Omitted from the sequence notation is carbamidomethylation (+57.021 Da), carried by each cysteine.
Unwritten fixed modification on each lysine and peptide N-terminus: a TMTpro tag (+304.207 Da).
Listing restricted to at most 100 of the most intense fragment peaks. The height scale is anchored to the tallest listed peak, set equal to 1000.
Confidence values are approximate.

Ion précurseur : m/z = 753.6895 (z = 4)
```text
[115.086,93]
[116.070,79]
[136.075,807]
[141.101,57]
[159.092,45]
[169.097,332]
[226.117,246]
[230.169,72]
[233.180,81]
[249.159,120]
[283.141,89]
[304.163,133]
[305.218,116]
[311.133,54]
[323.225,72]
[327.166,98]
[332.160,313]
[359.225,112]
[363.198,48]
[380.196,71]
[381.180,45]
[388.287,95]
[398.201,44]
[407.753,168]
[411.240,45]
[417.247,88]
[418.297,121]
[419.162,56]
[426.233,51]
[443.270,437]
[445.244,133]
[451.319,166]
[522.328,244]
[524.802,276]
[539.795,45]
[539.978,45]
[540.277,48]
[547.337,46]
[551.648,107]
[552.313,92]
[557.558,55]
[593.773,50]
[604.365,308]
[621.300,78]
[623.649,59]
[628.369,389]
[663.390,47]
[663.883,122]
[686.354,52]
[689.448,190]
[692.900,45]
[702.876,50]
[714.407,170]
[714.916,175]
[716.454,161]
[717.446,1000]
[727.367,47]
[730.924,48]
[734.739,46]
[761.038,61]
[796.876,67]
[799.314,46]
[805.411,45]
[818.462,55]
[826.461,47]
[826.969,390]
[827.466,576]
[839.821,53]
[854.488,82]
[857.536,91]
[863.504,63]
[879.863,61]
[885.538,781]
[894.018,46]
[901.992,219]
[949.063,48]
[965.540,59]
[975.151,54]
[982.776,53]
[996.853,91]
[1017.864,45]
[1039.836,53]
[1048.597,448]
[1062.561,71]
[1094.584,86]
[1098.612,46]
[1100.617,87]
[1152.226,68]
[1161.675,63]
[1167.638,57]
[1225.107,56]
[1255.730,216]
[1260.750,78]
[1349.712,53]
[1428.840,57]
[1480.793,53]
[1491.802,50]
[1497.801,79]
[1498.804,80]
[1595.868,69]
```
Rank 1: LEGIPAYIVVPQTAPDCKK
ID confidence: confident
PTMs: only the fixed ones
Calculated monoisotopic mass: 3010.7347 Da
Cleavages seen: 14 of 18
Source protein: Serine racemase (SRR, Q9GZT4)
Residues: 97-115
Measured neutral mass: 3010.729 Da
Residues whose order the peaks leave open: P5-A6, P11-Q12, P15-D16, C17-K18
Peak identities: 451.319 = y1 +K; 522.328 = y3²⁺ +CK; 1255.730 = y5 +PD; 628.369 = y5²⁺; 663.883 = y6²⁺ +A; 714.407 = y7²⁺ +T; 826.969 = y9²⁺ +PQ; 551.648 = y9³⁺; 418.297 = b1 +L; 547.337 = b2 +E; 604.365 = b3 +G; 717.446 = b4 +I; 885.538 = b6 +PA; 1048.597 = b7 +Y; 1161.675 = b8 +I; 1260.750 = b9 +V; 818.462 = y9-NH3²⁺; 689.448 = a4; 857.536 = a6; 141.101 = internal PA-CO; 169.097 = internal PA; 226.117 = internal PQ; 327.166 = internal PQT; 332.160 = internal PAY; 398.201 = internal PQTA; 426.233 = internal VPQT; 445.244 = internal IPAY; 136.075 = imm Y; 827.466 = y9²⁺ M+1

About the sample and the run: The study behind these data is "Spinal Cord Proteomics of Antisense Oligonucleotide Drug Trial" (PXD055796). Source organism: Homo sapiens. Sample conditions: run type: fraction series; material: spinal cord tissue; extract: high-pH reversed-phase peptide fraction; fraction: 25. The proteins were cleaved with trypsin. Acquisition: HCD on Orbitrap Astral.